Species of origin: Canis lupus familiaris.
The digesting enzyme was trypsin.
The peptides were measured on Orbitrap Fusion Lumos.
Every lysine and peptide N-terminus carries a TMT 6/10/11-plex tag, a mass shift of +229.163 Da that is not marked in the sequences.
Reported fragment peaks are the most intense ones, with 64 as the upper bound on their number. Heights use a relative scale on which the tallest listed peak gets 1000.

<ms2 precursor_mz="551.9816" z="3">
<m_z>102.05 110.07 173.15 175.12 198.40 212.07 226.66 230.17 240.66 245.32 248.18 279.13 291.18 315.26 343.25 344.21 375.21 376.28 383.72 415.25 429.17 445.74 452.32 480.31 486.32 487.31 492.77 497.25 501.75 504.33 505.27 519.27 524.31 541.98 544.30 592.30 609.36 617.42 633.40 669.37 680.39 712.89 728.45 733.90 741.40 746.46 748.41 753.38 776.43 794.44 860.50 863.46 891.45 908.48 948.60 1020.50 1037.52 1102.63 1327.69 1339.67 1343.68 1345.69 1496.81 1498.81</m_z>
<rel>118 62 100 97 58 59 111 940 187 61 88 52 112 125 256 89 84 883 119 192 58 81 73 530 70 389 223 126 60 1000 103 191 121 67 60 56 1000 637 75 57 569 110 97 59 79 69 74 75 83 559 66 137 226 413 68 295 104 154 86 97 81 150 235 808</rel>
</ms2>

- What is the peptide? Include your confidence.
    LHEANNELQK: very strong

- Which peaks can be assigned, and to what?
  y1 = 376.28, y2 = 504.33, y3 = 617.42, y4 = 746.46, y5 = 860.50, b1 = 343.25, b2 = 480.31, b2^2 = 240.66, b3 = 609.36, b4 = 680.39, b5 = 794.44, b6 = 908.48, b7 = 1037.52, b7^2 = 519.27, y2-H2O = 486.32, y2-NH3 = 487.31, y4-H2O = 728.45, b5-H2O = 776.43, b6-NH3 = 891.45, b6-H2O^2 = 445.74, b7-NH3 = 1020.50, a1 = 315.26, a2 = 452.32, internal EANN = 429.17, immonium E = 102.05, immonium H = 110.07, tag ion = 230.17

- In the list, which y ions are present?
  y1, y2, y3, y4 and y5.